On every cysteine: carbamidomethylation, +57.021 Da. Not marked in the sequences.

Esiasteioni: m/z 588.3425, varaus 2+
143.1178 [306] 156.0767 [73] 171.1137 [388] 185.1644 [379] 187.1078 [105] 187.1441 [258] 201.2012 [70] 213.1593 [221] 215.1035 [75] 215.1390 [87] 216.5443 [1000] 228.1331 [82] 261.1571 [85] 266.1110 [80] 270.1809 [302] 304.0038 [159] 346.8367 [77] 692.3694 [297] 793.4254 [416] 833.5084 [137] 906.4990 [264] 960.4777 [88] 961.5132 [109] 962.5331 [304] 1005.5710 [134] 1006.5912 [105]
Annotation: 143.1178 a2 | 171.1137 b2 | 228.1331 int. GGL | 261.1571 y2 | 270.1809 b3 | 692.3694 y7 | 793.4254 y8 | 906.4990 y9 | 1005.5710 y10
Suggested sequence: AVVLTGFGGLNK
Chance of being right: 90%
Modified residues: none | Formula: C54H90N14O15 | Monoisotopic mass: 1174.6710 Da | Mass error: -0.5 ppm | Matched intensity: 41% | Cleavages seen: 5 of 11 | Protein's organism: Danio rerio | Observed mass: 1174.670 Da

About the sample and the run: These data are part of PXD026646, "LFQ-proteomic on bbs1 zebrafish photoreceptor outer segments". The sample under study is from Danio rerio. Outer segments isolated from dissected retinae, sucrose gradient enrichment, iST kit digestion (trypsin), iRT spike-in; nanoLC C18 (M-Class) on Q Exactive HF-X, DDA top20 HCD, label-free quantification. Protease: trypsin. The fragmentation method was HCD.